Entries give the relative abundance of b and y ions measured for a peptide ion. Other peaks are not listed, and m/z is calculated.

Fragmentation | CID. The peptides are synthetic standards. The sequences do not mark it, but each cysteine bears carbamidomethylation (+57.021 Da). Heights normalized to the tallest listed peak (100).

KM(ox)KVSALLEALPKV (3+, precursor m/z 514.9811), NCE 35
228.6627 1 y4++
246.1812 10 y2
276.1376 5 b2
328.7025 1 y6++
331.1887 1 b6++
343.2340 86 y3
385.2445 16 y7++
387.7307 32 b7++
404.2326 4 b3
441.7866 4 y8++
444.2728 48 b8++
456.3181 50 y4
477.3051 9 y9++
503.3010 32 b4
508.7941 2 b9++
527.3552 60 y5
544.3126 31 b10++
570.3553 1 y11++
590.3331 6 b5
600.8547 59 b11++
634.4028 1 y12++
649.3810 12 b12++
656.3978 100 y6
661.3702 11 b6
707.9205 27 y13++
713.4285 22 b13++
769.4818 45 y7
774.4542 24 b7
882.5659 5 y8
887.5383 9 b8
953.6030 1 y9
1087.6180 2 b10
1200.7020 4 b11

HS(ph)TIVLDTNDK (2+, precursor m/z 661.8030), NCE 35
262.1397 7 y2
305.0645 14 b2
309.6360 1 b5++
376.1827 8 y3
406.1122 4 b3
459.2505 6 y8++
474.2153 4 b8++
477.2303 100 y4
519.1963 25 b4
531.2368 4 b9++
588.7502 3 b10++
592.2573 60 y5
593.2736 7 y10++
618.2647 44 b5
705.3414 72 y6
731.3488 38 b6
804.4098 64 y7
846.3757 67 b7
917.4938 24 y8
947.4234 4 b8
1018.5415 45 y9
1061.4663 7 b9
1176.4933 15 b10
1185.5399 24 y10

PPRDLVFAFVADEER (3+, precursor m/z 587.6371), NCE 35
233.6241 1 b4++
290.1661 1 b5++
304.1616 6 y2
339.7003 6 b6++
351.2139 3 b3
359.6719 5 y6++
413.2345 11 b7++
433.2041 19 y3
448.7531 49 b8++
466.2408 2 b4
468.7247 4 y8++
522.2873 65 b9++
542.2589 7 y9++
548.2311 36 y4
571.8215 51 b10++
579.3250 3 b5
607.3400 15 b11++
619.2682 100 y5
664.8535 12 b12++
678.3933 17 b6
718.3366 46 y6
729.3748 11 b13++
793.8961 3 b14++
825.4617 13 b7
832.4255 2 y14++
865.4050 27 y7
896.4988 21 b8
936.4421 7 y8
1043.5673 10 b9
1083.5105 2 y9

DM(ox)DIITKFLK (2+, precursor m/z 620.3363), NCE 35
260.1969 5 y2
263.0696 12 b2
378.0966 26 b3
407.2653 14 y3
417.2073 2 b7++
431.7917 4 y7++
489.3051 9 y8++
491.1806 19 b4
535.3602 9 y4
547.2836 2 b9++
562.8228 100 y9++
604.2647 9 b5
636.4079 30 y5
705.3124 6 b6
749.4920 63 y6
833.4073 3 b7
862.5760 22 y7
977.6030 34 y8
980.4758 10 b8
1093.5598 22 b9

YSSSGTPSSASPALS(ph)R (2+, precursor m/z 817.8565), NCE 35
251.1026 2 b2
338.1347 1 b3
342.1173 5 y2
425.1667 4 b4
434.6999 1 y8++
455.2014 3 y3
478.2159 6 y9++
482.1881 3 b5
526.2385 9 y4
577.2661 4 y11++
583.2358 15 b6
623.2913 38 y5
649.2928 5 y13++
680.2886 3 b7
692.8088 11 y14++
710.3233 31 y6
736.3249 6 y15++
767.3206 8 b8
781.3604 14 y7
854.3527 4 b9
868.3924 10 y8
925.3898 7 b10
955.4244 20 y9
1012.4218 9 b11
1052.4772 100 y10
1109.4746 1 b12
1153.5249 4 y11
1180.5117 1 b13
1210.5464 8 y12
1293.5957 2 b14
1297.5784 2 y13
1460.5941 3 b15

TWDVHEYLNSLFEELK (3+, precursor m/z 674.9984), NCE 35
260.1969 11 y2
288.1343 12 b2
333.1789 1 y5++
384.6692 1 b6++
389.2395 4 y3
403.1612 3 b3
433.2369 2 y7++
466.2009 4 b7++
490.2584 6 y8++
502.2296 2 b4
518.2820 13 y4
522.7429 8 b8++
546.8004 4 y9++
579.7643 7 b9++
623.2804 35 b10++
639.2885 8 b5
665.3505 100 y5
753.3566 7 b12++
761.3828 6 y12++
768.3311 9 b6
778.4345 25 y6
810.9171 9 y13++
817.8779 2 b13++
865.4666 22 y7
868.4305 80 y14++
882.3992 8 b14++
931.3945 8 b7
938.9412 3 b15++
961.4702 9 y15++
979.5095 14 y8
1044.4785 10 b8
1092.5935 2 y9
1158.5215 3 b9
1245.5535 3 b10
1358.6376 1 b11

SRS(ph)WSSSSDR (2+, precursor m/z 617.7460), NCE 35
175.1190 11 y1
244.1404 21 b2
276.1246 1 y5++
290.1459 4 y2
319.6407 2 y6++
377.1779 6 y3
386.1447 2 b6++
411.1388 18 b3
412.6803 6 y7++
429.6607 7 b7++
464.2100 20 y4
473.1767 9 b8++
496.1795 10 y8++
530.6902 17 b9++
551.2420 100 y5
574.2300 16 y9++
597.2181 24 b4
638.2740 34 y6
684.2501 4 b5
771.2822 3 b6
824.3533 50 y7
858.3141 5 b7
945.3462 9 b8
991.3517 12 y8
1060.3732 31 b9

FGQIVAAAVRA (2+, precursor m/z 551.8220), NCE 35
205.0972 1 b2
246.1561 8 y2
329.2057 7 y7++
333.1557 18 b3
345.2245 13 y3
416.2616 22 y4
446.2398 20 b4
449.7771 7 y9++
478.2878 2 y10++
487.2987 28 y5
507.2982 100 b10++
545.3082 12 b5
558.3358 42 y6
616.3453 16 b6
657.4042 49 y7
687.3824 13 b7
758.4196 13 b8
770.4883 22 y8
857.4880 13 b9
955.5684 2 y10

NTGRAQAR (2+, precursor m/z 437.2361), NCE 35
175.1190 10 y1
216.0979 4 b2
246.1561 3 y2
329.6908 4 y6++
350.1803 1 b7++
374.2146 4 y3
380.2146 5 y7++
429.2205 100 b4
445.2518 13 y4
500.2576 1 b5
628.3162 4 b6
699.3533 13 b7

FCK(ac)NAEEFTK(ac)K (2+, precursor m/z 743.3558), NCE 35
308.1064 19 b2
317.2183 10 y2
418.2660 27 y3
478.2119 30 b3
565.3344 39 y4
589.8062 12 y9++
592.2548 15 b4
663.2919 23 b5
669.8215 36 y10++
670.3030 1 b10++
694.3770 41 y5
792.3345 9 b6
823.4196 55 y6
894.4567 43 y7
921.3771 14 b7
1008.4996 91 y8
1068.4456 11 b8
1169.4932 6 b9
1178.6052 100 y9
1339.5988 12 b10

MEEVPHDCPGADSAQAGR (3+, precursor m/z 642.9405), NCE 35
261.0904 14 b2
303.1775 3 y3
390.1329 10 b3
431.2361 10 y4
465.2254 18 y10++
489.2014 8 b4
499.6890 3 b8++
502.2732 12 y5
545.2407 4 y11++
548.2153 2 b9++
576.7261 7 b10++
586.2542 3 b5
589.3052 17 y6
602.7542 3 y12++
612.2446 23 b11++
669.7581 10 b12++
671.2836 5 y13++
704.3322 24 y7
713.2741 8 b13++
719.8101 73 y14++
723.3130 2 b6
748.7927 6 b14++
769.3442 24 y15++
775.3693 5 y8
812.8220 2 b15++
832.3907 4 y9
833.8655 100 y16++
838.3400 3 b7
848.3405 2 b16++
876.8513 1 b17++
898.3868 41 y17++
929.4435 6 y10
998.3706 7 b8
1089.4742 1 y11
1152.4448 1 b10

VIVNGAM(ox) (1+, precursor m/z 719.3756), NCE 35
213.1598 23 b2
294.1118 44 y3
312.2282 90 b3
408.1548 100 y4
426.2711 30 b4
483.2926 2 b5
507.2232 48 y5
554.3297 48 b6
620.3073 22 y6